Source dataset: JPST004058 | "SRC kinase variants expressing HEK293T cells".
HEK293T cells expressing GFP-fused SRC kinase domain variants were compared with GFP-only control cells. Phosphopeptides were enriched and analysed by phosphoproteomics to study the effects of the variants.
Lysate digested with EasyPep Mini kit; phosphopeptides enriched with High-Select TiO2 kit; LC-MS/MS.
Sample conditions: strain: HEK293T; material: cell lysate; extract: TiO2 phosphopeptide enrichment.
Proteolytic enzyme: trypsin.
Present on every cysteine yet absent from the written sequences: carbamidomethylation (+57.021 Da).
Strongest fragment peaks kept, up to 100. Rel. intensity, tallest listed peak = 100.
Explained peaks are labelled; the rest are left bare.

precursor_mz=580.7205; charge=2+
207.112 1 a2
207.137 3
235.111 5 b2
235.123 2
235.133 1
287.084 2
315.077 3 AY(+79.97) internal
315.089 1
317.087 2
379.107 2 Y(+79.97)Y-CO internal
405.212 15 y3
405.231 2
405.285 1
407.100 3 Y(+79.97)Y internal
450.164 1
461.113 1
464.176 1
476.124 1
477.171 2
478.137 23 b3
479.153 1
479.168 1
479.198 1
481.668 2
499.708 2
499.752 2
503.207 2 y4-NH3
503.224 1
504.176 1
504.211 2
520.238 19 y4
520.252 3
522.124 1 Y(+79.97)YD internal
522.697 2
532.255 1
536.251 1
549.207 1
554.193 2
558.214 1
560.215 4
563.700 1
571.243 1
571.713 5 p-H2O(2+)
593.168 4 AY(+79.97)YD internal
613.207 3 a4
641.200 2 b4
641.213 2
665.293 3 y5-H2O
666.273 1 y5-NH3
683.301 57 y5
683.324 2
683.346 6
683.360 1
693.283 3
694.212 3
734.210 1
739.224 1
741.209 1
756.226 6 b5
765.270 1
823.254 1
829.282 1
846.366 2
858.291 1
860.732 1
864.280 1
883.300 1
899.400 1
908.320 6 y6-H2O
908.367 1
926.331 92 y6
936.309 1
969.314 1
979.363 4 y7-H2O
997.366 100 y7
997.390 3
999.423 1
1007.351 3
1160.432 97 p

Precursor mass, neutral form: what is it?
1159.426 Da, obtained as 2 × (m/z − 1.00728).

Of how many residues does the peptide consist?
8 residues.

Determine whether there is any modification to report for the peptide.
Yes. Present: phosphorylation on Y3.

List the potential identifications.
YAY(+79.97)YDTER, 99%

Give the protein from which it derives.
Eukaryotic translation initiation factor 3 subunit F (EIF3F, O00303), residues 239 to 246.

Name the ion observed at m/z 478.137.
The ion b3 accounts for m/z 478.137: the first 3 residues (YAY), charge 1+.